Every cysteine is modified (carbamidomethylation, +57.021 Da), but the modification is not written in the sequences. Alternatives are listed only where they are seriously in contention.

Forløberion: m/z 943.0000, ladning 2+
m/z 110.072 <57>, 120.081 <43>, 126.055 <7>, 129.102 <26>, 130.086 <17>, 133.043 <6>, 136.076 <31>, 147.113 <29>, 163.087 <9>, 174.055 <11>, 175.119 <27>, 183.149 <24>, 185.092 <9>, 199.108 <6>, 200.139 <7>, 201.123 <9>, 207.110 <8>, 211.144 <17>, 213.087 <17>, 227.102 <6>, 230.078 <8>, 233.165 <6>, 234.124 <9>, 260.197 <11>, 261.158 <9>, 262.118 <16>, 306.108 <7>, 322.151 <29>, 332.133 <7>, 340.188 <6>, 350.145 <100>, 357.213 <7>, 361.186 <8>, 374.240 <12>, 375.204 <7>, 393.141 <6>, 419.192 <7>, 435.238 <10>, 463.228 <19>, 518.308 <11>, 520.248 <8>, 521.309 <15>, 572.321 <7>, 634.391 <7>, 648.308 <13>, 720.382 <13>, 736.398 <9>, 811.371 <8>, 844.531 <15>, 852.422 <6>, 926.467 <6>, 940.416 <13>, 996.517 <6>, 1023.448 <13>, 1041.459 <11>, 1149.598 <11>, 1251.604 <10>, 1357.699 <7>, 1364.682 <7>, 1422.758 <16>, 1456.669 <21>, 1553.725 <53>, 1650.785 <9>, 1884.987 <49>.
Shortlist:
1. HSDLGLLPLECLYLNK	probable, 90%
PTMs: only the fixed ones
Monoisotopic mass: 1883.9815 Da
Precursor mass error: +2.1 ppm
Share of listed intensity explained: 26%
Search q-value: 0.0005
Measured neutral mass: 1883.985 Da
Order not fixed by the main ion series: H1-L7, P8-Y13
Fragment assignments: 110.07 [Imm-H], 129.10 [y1-H2O], 130.09 [y1-NH3], 133.04 [Imm-C(cam)], 136.08 [Imm-Y], 147.11 [y1], 261.16 [y2], 357.21 [y3-NH3], 374.24 [y3], 736.40 [b7], 1149.60 [y9], 1884.99 [precursor]

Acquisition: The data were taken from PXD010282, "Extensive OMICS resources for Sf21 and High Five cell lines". The study covers Spodoptera frugiperda and Trichoplusia ni. The digestion used trypsin. Peaks come from MaxQuant's processed lists, in which most multiply charged fragments are given as 1+.